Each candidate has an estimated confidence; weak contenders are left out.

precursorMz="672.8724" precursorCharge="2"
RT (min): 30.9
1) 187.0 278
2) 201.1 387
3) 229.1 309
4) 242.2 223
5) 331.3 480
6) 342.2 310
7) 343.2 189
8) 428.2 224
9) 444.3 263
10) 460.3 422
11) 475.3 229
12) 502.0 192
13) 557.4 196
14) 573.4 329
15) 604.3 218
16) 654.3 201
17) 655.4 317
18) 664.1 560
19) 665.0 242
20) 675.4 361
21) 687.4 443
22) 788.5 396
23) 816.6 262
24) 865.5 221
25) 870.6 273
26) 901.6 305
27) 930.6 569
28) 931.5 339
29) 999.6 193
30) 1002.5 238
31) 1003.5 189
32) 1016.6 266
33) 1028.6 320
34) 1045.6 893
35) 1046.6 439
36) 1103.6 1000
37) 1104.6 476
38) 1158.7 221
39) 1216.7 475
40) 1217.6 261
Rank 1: KLSDLLAEEQAK
Probability correct: 0.99
PTMs: none
Calculated mass: 1343.7296 Da
Precursor mass error: +0.4 ppm
Matched intensity: 42%
Backbone bonds with an ion: 9 of 11
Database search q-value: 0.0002
Order not fixed by the main ion series: Q10-K12
Peak assignments: 1103.6 -> y10, 664.1 -> parent-H2O²⁺, 1104.6 -> y10+i, 1216.7 -> y11, 788.5 -> y7, 675.4 -> y6, 901.6 -> y8, 870.6 -> b8, 1016.6 -> y9, 444.3 -> b4, 1217.6 -> y11+i, 475.3 -> y4, 242.2 -> b2, 604.3 -> y5, 557.4 -> b5, 999.6 -> b9

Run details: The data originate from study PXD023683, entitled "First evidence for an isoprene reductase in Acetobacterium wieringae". Sample details: organism: enrichment culture (Acetobacterium wieringae and Comamonas sp.); material: cells; medium: H2/bicarbonate minimal medium; treatment: no isoprene; time: 10 days. Peptides were generated by digestion with trypsin. Peptides were fragmented with HCD and the spectra were recorded on Orbitrap Fusion Lumos. Fragment m/z values are accurate only to about 0.5.